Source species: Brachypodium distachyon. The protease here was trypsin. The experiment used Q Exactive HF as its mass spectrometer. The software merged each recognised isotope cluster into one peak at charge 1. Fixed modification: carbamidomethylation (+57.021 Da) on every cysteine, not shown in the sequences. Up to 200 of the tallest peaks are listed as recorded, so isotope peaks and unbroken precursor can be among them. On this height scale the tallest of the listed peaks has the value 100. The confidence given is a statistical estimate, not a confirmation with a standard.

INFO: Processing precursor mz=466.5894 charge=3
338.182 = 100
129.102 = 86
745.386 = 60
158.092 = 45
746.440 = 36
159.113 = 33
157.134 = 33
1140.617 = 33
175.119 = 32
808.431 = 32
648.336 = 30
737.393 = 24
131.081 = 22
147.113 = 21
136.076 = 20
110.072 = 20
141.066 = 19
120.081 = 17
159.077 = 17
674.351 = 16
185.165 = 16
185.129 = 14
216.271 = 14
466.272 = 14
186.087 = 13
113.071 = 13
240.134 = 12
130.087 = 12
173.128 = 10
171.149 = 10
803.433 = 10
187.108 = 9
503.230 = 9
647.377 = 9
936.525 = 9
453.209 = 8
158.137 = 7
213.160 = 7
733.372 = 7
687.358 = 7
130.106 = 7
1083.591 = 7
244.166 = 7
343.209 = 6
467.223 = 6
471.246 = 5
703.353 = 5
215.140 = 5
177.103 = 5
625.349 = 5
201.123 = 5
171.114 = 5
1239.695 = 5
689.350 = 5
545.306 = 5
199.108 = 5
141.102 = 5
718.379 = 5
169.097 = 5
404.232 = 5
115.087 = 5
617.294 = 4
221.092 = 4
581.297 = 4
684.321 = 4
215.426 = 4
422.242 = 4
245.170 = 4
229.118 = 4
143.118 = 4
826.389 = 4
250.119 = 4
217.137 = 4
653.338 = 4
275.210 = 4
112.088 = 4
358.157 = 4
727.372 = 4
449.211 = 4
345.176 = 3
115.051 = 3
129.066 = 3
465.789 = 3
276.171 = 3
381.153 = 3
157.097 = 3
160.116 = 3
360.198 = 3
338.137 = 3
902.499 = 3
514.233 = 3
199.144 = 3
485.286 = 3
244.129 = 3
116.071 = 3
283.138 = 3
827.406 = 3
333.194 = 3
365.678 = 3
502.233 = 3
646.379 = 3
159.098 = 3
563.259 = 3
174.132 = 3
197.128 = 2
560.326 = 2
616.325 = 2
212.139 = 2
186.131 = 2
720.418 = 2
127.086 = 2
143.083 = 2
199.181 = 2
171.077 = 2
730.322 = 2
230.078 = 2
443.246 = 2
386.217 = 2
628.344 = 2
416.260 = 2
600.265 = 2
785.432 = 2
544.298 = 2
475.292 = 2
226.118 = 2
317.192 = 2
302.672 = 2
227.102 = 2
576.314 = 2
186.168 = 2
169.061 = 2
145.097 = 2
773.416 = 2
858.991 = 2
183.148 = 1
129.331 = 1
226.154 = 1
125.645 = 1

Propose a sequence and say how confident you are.
ASVGFKAGVKDYR, 0.99

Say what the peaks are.
112.09 (imm(R-NH3)), 120.08 (imm(F)), 131.08 (a2), 136.08 (imm(Y)), 141.07 (b2-H2O), 158.09 (y1-NH3), 159.08 (b2), 175.12 (y1), 226.12 (int(SVG-H2O)), 240.13 (b3-H2O), 244.13 (int(SVG)), 333.19 (int(GFK)), 338.18 (y2), 360.20 (y6-H2O^2), 404.23 (int(GFKA)), 453.21 (y3), 737.39 (y6), 808.43 (y7), 936.53 (y8), 1083.59 (y9), 1140.62 (y10), 1239.70 (y11)

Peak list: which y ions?
y1, y2, y3, y6, y7, y8, y9, y10 and y11.

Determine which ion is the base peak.
m/z: 338.182 | Ion: y2 | Description: the last 2 residues (YR), charge 1+